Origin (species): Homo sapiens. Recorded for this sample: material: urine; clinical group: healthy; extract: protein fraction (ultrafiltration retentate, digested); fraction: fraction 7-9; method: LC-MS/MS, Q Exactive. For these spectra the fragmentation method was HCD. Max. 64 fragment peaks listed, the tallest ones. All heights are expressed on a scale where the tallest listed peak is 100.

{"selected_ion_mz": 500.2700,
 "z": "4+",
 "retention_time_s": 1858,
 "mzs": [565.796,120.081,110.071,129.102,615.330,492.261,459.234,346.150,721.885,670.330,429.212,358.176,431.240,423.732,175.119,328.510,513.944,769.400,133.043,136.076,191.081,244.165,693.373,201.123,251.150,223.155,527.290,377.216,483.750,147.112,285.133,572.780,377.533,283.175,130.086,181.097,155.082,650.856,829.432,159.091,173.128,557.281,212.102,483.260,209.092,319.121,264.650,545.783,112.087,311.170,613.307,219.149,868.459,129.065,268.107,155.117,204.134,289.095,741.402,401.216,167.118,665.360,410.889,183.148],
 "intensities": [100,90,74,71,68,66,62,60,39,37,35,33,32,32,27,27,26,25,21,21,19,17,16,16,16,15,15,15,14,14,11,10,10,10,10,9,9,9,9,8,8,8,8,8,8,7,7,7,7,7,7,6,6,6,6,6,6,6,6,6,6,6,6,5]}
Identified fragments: 175.119 = y1, 527.290 = y5, 423.732 = y7(2+), 492.261 = y8(2+), 328.510 = y8(3+), 565.796 = y9(2+), 377.533 = y9(3+), 615.330 = y10(2+), 693.373 = y12(2+), 721.885 = y13(2+), 513.944 = y14(3+), 209.092 = b2, 346.150 = b3, 459.234 = b4, 613.307 = b6, 670.330 = b7, 769.400 = b8, 868.459 = b9, 829.432 = y7-17, 483.260 = y8-18(2+), 483.750 = y8-17(2+), 557.281 = y9-17(2+), 191.081 = b2-18, 181.097 = a2, 431.240 = a4, 741.402 = a8, 155.082 = int PG, 212.102 = int PGG, 223.155 = int HL-28, 251.150 = int HL, 285.133 = int FH, 311.170 = int PGGV, 110.071 = immonium H, 112.087 = immonium R-17, 120.081 = immonium F, 136.076 = immonium Y
Suggested sequence: (-17.03)-QPHLPGGVVFHYRPGPTR, probability 90%
Modified residues: cyclisation to pyroglutamate on the N-terminus
Formula: C93H136N28O22
Theoretical neutral mass: 1997.0384 Da
Mass error: +6.2 ppm
Share of listed intensity explained: 73%
Protein match: Aggrecan core protein (ACAN, P16112)
Protein positions: 471-488
Protein's organism: Homo sapiens
Precursor neutral mass: 1997.051 Da